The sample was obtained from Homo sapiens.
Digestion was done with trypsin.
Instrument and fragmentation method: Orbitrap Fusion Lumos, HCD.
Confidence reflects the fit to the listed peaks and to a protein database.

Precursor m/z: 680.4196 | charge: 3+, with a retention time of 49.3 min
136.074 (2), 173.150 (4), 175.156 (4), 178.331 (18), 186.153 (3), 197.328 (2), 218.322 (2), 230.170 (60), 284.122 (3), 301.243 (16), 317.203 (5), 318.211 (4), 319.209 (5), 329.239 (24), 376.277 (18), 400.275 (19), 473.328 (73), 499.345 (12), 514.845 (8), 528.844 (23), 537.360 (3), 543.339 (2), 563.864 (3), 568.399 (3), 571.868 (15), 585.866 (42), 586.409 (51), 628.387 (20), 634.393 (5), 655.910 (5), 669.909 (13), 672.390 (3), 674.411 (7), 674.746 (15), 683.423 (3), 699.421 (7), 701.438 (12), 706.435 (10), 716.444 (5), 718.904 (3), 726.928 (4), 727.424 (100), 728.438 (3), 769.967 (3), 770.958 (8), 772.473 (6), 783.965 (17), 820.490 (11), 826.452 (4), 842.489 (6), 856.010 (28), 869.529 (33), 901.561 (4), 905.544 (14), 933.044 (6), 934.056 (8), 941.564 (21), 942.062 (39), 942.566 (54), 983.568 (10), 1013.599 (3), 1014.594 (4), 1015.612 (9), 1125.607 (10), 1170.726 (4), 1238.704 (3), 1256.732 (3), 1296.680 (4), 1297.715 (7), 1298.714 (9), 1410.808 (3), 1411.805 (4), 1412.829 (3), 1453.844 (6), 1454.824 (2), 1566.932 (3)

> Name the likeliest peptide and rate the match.
1. (+229.16)-VAVEAK(+229.16)NPADLPK(+229.16): high

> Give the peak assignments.
727.424 b10²⁺ | 473.328 y2 | 230.170 tag ion | 586.409 y3 | 585.866 b7²⁺ | 869.529 y6 | 856.010 y12²⁺ | 329.239 b1 | 528.844 b6²⁺ | 628.387 b4 | 400.275 b2 | 376.277 y1 | 783.965 b11²⁺ | 301.243 a1 | 674.746 precursor-NH3³⁺ | 669.909 b9²⁺ | 499.345 b3 | 701.438 y4 | 820.490 y11²⁺ | 706.435 y9²⁺ | 983.568 y7 | 770.958 y10²⁺ | 699.421 b5 | 674.411 precursor-H2O³⁺ | 1453.844 b10 | 772.473 y5 | 634.393 b8²⁺ | 1170.726 b7 | 672.390 internal EAK(+229.16)N | 284.122 internal PAD | 568.399 y3-H2O | 683.423 y4-H2O | 718.904 b10-NH3²⁺ | 1566.932 b11

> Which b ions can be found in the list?
b1, b2, b3, b4, b5, b6, b7, b8, b9, b10 and b11.

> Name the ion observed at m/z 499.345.
The signal at m/z 499.345 corresponds to b3, namely the first 3 residues (VAV), charge 1+.